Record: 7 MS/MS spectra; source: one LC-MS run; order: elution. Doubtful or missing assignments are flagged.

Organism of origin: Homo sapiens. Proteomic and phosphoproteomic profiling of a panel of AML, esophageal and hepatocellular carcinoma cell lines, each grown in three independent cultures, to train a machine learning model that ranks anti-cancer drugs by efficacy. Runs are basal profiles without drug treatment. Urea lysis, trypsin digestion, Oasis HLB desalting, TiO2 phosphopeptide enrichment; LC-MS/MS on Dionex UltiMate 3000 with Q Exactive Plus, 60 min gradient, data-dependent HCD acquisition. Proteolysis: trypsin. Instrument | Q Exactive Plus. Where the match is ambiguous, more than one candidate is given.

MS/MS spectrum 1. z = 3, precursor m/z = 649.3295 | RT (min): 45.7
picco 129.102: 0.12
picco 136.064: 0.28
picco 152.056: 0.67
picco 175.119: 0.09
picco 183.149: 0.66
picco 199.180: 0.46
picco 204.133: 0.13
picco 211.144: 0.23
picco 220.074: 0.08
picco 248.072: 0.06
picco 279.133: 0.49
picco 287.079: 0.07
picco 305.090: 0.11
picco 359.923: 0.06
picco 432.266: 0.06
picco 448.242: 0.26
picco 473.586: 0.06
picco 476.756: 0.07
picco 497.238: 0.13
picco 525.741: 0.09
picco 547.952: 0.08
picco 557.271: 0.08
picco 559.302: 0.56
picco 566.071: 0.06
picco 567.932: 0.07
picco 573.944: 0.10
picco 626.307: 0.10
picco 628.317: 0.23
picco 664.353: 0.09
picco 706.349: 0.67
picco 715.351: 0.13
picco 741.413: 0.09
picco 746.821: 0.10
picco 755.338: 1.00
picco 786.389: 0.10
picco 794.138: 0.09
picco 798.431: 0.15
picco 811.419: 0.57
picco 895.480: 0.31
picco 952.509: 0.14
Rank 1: unidentified

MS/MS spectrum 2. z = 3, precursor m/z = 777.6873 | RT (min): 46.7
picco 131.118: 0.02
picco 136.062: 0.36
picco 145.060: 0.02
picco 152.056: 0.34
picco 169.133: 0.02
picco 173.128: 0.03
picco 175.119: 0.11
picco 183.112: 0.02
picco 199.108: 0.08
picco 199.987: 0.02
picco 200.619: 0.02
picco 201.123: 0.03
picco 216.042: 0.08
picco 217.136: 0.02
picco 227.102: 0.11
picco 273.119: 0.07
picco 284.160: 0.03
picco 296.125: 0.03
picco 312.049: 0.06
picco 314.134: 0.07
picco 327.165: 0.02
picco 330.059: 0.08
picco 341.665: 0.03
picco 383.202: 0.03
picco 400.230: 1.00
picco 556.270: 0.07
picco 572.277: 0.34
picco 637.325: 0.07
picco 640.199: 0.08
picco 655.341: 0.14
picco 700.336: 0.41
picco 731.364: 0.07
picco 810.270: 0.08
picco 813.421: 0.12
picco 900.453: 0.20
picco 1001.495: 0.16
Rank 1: SGQSLT[+79.9663]VPESTYTSIQGDPQR
Conf.: weak
Next best: SGQS[+79.9663]LTVPESTYTSIQGDPQR (very weak); SGQSLTVPES[+79.9663]TYTSIQGDPQR (very weak); SGQSLTVPESTY[+79.9663]TSIQGDPQR (very weak)
Localization is not certain.
From protein: Phosphoprotein associated with glycosphingolipid-enriched microdomains 1 (PAG1, Q9NWQ8)
Labelled peaks, assuming the first: 145.060 [b2], 173.128 [int. SL-CO], 175.119 [y1], 183.112 [int. SL-H2O], 199.108 [int. PE-CO], 200.619 [y3(2+)], 201.123 [int. SL], 227.102 [int. PE], 273.119 [b3], 296.125 [int. PES-H2O], 314.134 [int. PES], 341.665 [y6-H2O(2+)], 383.202 [y3-NH3], 400.230 [y3], 556.270 [b6-H3PO4], 572.277 [y5], 655.341 [b7-H3PO4], 700.336 [y6], 813.421 [y7], 900.453 [y8], 1001.495 [y9]

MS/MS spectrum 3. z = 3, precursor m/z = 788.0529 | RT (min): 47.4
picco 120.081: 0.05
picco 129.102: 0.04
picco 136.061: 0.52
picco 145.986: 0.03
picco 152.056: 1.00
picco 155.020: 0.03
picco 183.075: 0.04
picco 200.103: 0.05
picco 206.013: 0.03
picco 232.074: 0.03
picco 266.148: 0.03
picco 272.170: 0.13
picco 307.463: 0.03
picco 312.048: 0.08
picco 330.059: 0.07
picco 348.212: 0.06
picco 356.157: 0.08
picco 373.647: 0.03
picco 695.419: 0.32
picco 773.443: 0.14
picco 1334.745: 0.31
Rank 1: AQSS[+79.9663]PASATFPVSVQEPPTKPR
Conf.: weak
Next best: AQS[+79.9663]SPASATFPVSVQEPPTKPR (very weak); AQSSPAS[+79.9663]ATFPVSVQEPPTKPR (very weak)
Localization is not certain.
Labelled peaks, assuming the first: 120.081 [imm(F)], 183.075 [b2-NH3], 200.103 [b2], 272.170 [y2], 348.212 [y6(2+)], 356.157 [b4-H3PO4], 695.419 [y6], 1334.745 [y12]

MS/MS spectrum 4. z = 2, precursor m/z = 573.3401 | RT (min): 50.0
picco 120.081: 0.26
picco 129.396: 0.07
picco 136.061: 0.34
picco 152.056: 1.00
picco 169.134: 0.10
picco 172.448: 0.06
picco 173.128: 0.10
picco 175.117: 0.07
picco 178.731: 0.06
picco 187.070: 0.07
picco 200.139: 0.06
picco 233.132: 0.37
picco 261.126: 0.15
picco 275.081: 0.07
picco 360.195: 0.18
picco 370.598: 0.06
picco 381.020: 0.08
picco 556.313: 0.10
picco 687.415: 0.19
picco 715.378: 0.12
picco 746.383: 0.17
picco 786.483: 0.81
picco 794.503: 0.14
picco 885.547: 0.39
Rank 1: M[+15.9949]LVVLLQGTR
Conf.: moderate
Labelled peaks: 175.117 [y1], 233.132 [a2], 261.126 [b2], 360.195 [b3], 556.313 [y5-H2O], 687.415 [y6], 786.483 [y7], 885.547 [y8]

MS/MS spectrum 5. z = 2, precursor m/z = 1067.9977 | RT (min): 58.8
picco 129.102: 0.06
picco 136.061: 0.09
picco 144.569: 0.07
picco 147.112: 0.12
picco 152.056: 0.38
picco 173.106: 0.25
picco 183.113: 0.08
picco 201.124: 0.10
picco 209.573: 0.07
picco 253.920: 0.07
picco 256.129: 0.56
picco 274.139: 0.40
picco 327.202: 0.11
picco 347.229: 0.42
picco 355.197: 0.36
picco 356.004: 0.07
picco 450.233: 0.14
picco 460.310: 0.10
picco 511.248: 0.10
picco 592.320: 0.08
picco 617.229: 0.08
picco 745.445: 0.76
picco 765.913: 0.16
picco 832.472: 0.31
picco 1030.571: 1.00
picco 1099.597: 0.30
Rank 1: TATVSS[+79.9663]PLTS[+79.9663]PTSPSTLSLK
Conf.: moderate
Next best: TATVS[+79.9663]SPLTS[+79.9663]PTSPSTLSLK (very weak); TATVSSPLT[+79.9663]S[+79.9663]PTSPSTLSLK (very weak)
Localization is not certain.
From protein: Bridging integrator 2 (BIN2, Q9UBW5)
Labelled peaks, assuming the first: 129.102 [y1-H2O], 147.112 [y1], 183.113 [int. TV-H2O], 201.124 [int. TV], 256.129 [b3-H2O], 274.139 [b3], 347.229 [y3], 355.197 [b4-H2O], 460.310 [y4], 745.445 [y7], 832.472 [y8], 1030.571 [y10], 1099.597 [y11-H3PO4]

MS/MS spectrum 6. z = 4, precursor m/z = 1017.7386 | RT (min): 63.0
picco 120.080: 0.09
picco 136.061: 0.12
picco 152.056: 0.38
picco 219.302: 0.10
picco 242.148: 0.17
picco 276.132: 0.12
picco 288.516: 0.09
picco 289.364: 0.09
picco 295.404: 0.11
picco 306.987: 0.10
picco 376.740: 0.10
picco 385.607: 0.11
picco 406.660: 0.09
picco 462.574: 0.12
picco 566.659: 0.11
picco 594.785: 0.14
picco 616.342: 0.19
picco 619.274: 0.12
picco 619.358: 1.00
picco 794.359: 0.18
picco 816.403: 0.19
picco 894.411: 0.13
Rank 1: LQFQVPEGLC[+57.0215]ASSPTLTSPMEYPS[+79.9663]PVNSLHTPPLHR
Conf.: very weak
Next best: LQFQVPEGLC[+57.0215]ASSPTLTSPMEYPSPVNSLHT[+79.9663]PPLHR (very weak); LQFQVPEGLC[+57.0215]ASSPTLTSPMEYPSPVNS[+79.9663]LHTPPLHR (very weak)
Localization is not certain.
Labelled peaks, assuming the first: 120.080 [imm(F)], 242.148 [b2], 276.132 [int. QF], 616.342 [b5], 619.358 [y5], 816.403 [y14(2+)]

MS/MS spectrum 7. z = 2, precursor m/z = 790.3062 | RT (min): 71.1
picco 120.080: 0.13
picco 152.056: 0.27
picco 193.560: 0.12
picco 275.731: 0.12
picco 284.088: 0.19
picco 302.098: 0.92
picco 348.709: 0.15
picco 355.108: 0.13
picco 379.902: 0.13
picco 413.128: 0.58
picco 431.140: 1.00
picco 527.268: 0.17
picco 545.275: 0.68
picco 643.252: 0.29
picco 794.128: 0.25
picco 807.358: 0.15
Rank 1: [+42.0106]-SGDEMIFDPTMS[+79.9663]K
Conf.: weak
Next best: [+42.0106]-SGDEMIFDPT[+79.9663]MSK (very weak)
Localization is not certain.
From protein: Eukaryotic translation initiation factor 2 subunit 2 (EIF2S2, P20042)
Labelled peaks, assuming the first: 120.080 [imm(F)], 284.088 [b3-H2O], 302.098 [b3], 413.128 [b4-H2O], 431.140 [b4], 545.275 [y5-H3PO4], 643.252 [y5], 807.358 [y7-H3PO4]